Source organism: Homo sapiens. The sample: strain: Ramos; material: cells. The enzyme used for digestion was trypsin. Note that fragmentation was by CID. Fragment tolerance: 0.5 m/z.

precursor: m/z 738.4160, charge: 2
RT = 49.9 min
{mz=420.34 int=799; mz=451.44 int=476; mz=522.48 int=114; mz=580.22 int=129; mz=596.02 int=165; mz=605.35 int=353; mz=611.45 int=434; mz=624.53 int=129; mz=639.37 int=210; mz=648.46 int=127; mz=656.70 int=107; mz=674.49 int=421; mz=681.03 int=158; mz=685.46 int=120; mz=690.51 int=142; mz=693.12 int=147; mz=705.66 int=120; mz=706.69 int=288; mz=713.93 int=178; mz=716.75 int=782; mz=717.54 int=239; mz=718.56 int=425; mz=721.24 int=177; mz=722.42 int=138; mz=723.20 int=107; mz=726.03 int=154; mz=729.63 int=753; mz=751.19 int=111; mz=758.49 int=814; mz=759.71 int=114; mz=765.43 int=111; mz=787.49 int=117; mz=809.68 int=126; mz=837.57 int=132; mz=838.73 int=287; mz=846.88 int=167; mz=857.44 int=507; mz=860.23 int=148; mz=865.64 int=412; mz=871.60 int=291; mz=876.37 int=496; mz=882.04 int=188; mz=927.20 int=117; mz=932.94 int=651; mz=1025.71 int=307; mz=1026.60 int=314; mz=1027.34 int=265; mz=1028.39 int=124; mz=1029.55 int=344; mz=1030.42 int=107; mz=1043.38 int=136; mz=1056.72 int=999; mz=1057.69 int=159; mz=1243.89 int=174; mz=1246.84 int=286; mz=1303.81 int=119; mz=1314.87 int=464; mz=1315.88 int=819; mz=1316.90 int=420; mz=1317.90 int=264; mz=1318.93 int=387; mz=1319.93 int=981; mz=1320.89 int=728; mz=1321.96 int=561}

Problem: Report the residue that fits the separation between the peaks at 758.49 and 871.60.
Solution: Between the peaks lies a gap of 113.11, matching leucine or isoleucine (L/I), for which the residue mass is 113.08.

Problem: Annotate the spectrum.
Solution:
420.34 b1
451.44 y1
605.35 b3
611.45 y2
690.51 a4
718.56 b4
729.63 precursor-H2O++
758.49 y3
837.57 a5
865.64 b5
871.60 y4
1025.71 b6
1056.72 y6
1057.69 y6 isotope

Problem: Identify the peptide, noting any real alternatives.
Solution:
1) [TMTpro]-DGQLFC[Carbamidomethyl]K[TMTpro]: 0.99